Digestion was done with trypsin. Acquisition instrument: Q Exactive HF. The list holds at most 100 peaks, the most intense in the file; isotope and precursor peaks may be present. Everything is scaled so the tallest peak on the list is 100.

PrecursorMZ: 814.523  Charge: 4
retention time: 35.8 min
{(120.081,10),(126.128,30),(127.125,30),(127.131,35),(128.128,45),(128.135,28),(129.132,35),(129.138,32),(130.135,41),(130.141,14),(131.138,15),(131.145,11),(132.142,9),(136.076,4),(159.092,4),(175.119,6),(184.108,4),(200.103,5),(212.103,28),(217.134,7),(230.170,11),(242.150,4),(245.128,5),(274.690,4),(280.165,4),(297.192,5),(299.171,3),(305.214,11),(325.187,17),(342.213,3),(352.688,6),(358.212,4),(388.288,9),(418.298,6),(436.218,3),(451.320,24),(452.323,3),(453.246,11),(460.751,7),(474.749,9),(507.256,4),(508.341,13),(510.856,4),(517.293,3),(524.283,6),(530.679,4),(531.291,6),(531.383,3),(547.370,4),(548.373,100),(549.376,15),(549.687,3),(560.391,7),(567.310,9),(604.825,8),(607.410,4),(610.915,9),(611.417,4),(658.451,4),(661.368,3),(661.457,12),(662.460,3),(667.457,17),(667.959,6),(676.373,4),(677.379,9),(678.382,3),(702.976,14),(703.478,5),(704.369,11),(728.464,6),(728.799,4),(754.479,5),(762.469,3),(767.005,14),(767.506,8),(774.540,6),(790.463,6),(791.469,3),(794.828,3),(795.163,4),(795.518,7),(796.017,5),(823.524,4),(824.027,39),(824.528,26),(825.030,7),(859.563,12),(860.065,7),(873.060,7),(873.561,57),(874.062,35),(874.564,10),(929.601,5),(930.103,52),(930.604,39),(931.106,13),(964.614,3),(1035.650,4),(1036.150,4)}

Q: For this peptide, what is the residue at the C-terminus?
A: Lysine, K.

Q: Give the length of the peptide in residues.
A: Residue count: 23.

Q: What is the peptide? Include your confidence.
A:
#1 (tmtpro)-LLGK(tmtpro)VTIAQGGVLPNIQAVLLPK(tmtpro)	0.99

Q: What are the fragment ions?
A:
m/z 451.320: y1
m/z 548.373: y2
m/z 274.690: y2++
m/z 661.457: y3
m/z 774.540: y4
m/z 418.298: b1
m/z 531.383: b2
m/z 510.856: b4++
m/z 560.391: b5++
m/z 610.915: b6++
m/z 667.457: b7++
m/z 702.976: b8++
m/z 767.005: b9++
m/z 795.518: b10++
m/z 824.027: b11++
m/z 873.561: b12++
m/z 930.103: b13++
m/z 1035.650: b15++
m/z 658.451: b7-H2O++
m/z 184.108: int(PN-CO)
m/z 200.103: int(AQ)
m/z 212.103: int(PN)
m/z 242.150: int(IQ)
m/z 299.171: int(QAV)
m/z 325.187: int(LPN)
m/z 453.246: int(PNIQ)
m/z 524.283: int(PNIQA)
m/z 305.214: intact tag
m/z 126.128: tag reporter
m/z 127.125: tag reporter
m/z 127.131: tag reporter
m/z 128.128: tag reporter
m/z 128.135: tag reporter
m/z 129.132: tag reporter
m/z 129.138: tag reporter
m/z 130.135: tag reporter
m/z 130.141: tag reporter
m/z 131.138: tag reporter
m/z 131.145: tag reporter
m/z 132.142: tag reporter
m/z 452.323: y1 iso1
m/z 549.376: y2 iso1
m/z 611.417: b6++ iso1
m/z 662.460: y3 iso1
m/z 667.959: b7++ iso1
m/z 703.478: b8++ iso1
m/z 767.506: b9++ iso1
m/z 796.017: b10++ iso1
m/z 824.528: b11++ iso1
m/z 825.030: b11++ iso2
m/z 874.062: b12++ iso1
m/z 874.564: b12++ iso2
m/z 930.604: b13++ iso1
m/z 931.106: b13++ iso2
m/z 1036.150: b15++ iso1

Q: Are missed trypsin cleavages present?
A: Cleavage did not occur after K4; the total is 1.